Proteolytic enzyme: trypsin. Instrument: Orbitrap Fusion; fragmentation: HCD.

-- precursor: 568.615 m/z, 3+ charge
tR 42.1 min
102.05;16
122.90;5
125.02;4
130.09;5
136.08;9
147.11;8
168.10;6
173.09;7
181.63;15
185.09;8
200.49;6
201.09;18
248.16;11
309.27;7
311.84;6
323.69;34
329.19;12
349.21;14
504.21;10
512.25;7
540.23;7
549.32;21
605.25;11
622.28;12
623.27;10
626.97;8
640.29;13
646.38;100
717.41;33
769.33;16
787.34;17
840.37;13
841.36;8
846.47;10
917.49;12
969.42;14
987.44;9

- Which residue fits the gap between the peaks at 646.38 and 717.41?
  The difference is 71.03, which corresponds to alanine (A), residue mass 71.04.

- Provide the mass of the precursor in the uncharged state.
  1702.823 Da = 3 × (m/z − 1.00728).

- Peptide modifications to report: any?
  No.

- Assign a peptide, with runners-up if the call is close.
  1. QPETTTEAEAPSLTTK (almost certain)

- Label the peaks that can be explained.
  147.11 y_1, 248.16 y_2, 349.21 y_3, 549.32 y_5, 646.38 y_6, 323.69 y_6^2, 717.41 y_7, 846.47 y_8, 917.49 y_9, 787.34 b_7, 130.09 y_1-17, 540.23 b_5-17, 640.29 b_6-18, 769.33 b_7-18, 840.37 b_8-18, 841.36 b_8-17, 969.42 b_9-18, 173.09 internal EA-28, 185.09 internal PS, 201.09 internal EA, 102.05 Imm-E